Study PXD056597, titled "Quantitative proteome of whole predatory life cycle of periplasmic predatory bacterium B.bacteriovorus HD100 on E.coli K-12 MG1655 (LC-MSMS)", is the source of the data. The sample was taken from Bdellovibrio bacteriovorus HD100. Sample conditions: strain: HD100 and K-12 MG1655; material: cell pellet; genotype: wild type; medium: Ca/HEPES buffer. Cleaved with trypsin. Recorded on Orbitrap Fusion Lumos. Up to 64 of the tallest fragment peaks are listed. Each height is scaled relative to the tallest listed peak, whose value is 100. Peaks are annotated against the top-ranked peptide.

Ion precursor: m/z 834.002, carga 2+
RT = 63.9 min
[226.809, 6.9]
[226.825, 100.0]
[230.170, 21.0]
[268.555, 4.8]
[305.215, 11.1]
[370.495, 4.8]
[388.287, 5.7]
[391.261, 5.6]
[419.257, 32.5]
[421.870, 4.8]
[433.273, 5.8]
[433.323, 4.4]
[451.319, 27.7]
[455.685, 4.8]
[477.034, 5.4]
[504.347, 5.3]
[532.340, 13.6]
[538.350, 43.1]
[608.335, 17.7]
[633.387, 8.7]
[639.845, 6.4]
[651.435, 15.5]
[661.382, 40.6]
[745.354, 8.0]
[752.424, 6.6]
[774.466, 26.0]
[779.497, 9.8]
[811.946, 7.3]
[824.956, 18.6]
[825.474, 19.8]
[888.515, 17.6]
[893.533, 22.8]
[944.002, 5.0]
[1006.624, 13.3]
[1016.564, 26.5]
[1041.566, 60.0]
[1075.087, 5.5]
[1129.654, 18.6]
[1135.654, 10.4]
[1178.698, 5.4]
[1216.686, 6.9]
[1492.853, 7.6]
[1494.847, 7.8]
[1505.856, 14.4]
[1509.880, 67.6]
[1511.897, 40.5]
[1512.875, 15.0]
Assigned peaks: 451.319 is y(1); 538.350 is y(2); 651.435 is y(3); 779.497 is y(4); 893.533 is y(5); 1006.624 is y(6); 1135.654 is y(7); 419.257 is b(1); 532.340 is b(2); 661.382 is b(3); 774.466 is b(4); 888.515 is b(5); 1016.564 is b(6); 1129.654 is b(7); 1216.686 is b(8); 391.261 is a(1); 504.347 is a(2); 633.387 is a(3); 305.215 is tag ion
Suggested sequence: [+304.2071]-NIELNQLSK[+304.2071]
Probability correct: 0.99
Other candidates: none found
Explained intensity: 42%
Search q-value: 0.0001
Precursor neutral mass: 1665.989 Da